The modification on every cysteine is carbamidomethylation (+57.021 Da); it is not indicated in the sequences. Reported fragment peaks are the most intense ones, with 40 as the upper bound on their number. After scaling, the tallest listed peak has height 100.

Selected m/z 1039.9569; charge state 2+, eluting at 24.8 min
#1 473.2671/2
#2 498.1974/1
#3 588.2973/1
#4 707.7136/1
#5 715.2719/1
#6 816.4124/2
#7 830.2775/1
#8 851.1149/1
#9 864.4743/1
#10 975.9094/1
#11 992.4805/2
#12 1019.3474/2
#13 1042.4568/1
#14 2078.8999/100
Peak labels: 588.30 = y5, 816.41 = y7, 975.91 = y16²⁺, 715.27 = b5, 2078.90 = precursor
Peptide candidates:
  KLY[Phospho]DDCSSTIVEDPQTK | probable, 85%
Modified residues: phosphorylation on Y3
Cleavages seen: 4 of 16
From protein: Estrogen-related receptor gamma (ESRRG, P62508)
Neutral mass: 2077.899 Da
Order taken from the database: L2-D5, C6-I10, V11-E12, D13-K17

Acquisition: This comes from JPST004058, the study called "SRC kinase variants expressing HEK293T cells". Species sampled: Homo sapiens. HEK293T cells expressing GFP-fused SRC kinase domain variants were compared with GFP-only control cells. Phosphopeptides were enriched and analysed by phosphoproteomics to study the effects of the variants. Experimental condition: strain: HEK293T; material: cell lysate; extract: TiO2 phosphopeptide enrichment. Enzymatic digestion was performed using trypsin.